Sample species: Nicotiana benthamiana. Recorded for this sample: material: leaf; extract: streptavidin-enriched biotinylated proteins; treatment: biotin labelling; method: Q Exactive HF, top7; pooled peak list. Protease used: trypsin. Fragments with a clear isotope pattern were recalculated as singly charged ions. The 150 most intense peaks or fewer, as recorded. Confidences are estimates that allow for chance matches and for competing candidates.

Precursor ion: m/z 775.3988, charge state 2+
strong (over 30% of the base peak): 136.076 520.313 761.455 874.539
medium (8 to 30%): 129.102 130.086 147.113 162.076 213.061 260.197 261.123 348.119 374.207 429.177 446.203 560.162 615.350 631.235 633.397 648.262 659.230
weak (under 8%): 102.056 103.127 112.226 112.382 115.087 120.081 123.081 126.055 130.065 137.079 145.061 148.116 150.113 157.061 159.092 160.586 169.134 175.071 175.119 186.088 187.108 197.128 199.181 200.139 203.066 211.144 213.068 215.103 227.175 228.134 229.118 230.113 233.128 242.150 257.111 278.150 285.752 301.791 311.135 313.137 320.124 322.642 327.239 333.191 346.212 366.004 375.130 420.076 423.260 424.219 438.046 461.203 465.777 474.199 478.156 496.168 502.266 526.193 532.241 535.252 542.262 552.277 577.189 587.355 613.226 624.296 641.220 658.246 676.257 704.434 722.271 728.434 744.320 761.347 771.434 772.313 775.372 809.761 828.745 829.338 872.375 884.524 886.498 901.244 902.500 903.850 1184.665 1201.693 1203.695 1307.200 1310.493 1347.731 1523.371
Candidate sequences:
- SDYN(-nh3)NVIGALPYLK (35%)
- SDYNN(-nh3)VIGALPYLK (35%)
- anything else (30%)
Same sequence; the site is what is uncertain.
Measured neutral mass: 1548.783 Da
Identified fragments, taking the likeliest candidate:
y1-H2O: 129.102
y1-NH3: 130.086
immonium Y: 136.076
immonium Y isotope: 137.079
y1: 147.113
y1 isotope: 148.116
a2: 175.071
b2: 203.066
int. LP: 211.144
int. PY-CO: 233.128
int. IGA: 242.150
y2: 260.197
int. PY: 261.123
int. N(-nh3)NV: 311.135
b3-H2O: 348.119
int. LPY: 374.207
int. YN(-nh3)N: 375.130
y3: 423.260
int. N(-nh3)NVI: 424.219
int. YN(-nh3)NV: 474.199
y4: 520.313
b5-NH3: 560.162
b5: 577.189
y5: 633.397
a6: 648.262
b6-H2O: 658.246
b6-NH3: 659.230
b6: 676.257
y6: 704.434
y7: 761.455
b7-NH3: 772.313
b8-NH3: 829.338
y8: 874.539
y11: 1184.665
y12: 1347.731